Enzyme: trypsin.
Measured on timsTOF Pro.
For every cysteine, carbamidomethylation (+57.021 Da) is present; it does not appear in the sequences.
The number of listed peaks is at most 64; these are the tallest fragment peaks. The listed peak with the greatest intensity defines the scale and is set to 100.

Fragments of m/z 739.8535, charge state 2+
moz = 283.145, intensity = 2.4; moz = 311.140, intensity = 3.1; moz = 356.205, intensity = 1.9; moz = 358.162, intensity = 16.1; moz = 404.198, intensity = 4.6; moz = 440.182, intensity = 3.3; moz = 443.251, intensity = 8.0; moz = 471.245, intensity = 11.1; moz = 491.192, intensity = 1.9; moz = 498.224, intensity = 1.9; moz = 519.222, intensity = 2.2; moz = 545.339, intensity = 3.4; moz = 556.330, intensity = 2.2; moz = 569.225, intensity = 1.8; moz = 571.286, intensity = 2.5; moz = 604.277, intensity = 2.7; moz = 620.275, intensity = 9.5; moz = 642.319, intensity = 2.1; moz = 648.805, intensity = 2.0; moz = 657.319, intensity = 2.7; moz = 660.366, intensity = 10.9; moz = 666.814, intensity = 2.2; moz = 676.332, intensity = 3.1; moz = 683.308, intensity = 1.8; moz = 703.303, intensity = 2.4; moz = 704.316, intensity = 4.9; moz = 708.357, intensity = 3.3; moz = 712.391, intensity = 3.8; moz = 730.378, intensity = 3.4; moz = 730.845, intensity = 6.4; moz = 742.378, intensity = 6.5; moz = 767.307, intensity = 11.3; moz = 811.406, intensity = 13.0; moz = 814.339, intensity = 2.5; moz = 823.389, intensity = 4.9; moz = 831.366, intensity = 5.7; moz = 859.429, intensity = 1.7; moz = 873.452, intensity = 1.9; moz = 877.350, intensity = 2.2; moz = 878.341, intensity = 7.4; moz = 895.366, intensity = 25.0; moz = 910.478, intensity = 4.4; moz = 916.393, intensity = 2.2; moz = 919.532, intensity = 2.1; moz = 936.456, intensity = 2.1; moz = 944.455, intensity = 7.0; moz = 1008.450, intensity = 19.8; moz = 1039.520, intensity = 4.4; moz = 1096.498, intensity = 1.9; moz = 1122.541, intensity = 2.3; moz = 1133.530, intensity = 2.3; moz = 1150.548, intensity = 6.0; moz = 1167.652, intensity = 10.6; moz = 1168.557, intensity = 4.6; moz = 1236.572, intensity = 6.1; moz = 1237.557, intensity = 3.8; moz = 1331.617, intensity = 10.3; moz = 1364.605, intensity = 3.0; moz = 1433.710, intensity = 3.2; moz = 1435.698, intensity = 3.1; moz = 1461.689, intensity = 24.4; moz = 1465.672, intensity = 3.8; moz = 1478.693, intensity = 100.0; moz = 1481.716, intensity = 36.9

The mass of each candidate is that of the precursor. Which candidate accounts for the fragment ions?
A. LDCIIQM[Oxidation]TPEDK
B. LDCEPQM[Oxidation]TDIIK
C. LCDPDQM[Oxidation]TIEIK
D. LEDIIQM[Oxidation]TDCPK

Answer: D

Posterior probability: 99%
Fragment annotation: 358.162 is b3 | 404.198 is y3 | 443.251 is a4 | 471.245 is b4 | 519.222 is y4 | 620.275 is y5 | 683.308 is y11^2+ | 712.391 is b6 | 730.845 is p-18^2+ | 767.307 is y6 | 831.366 is y7-64 | 859.429 is b7 | 877.350 is y7-18 | 878.341 is y7-17 | 895.366 is y7 | 944.455 is y8-64 | 1008.450 is y8 | 1236.572 is y10 | 1478.693 is p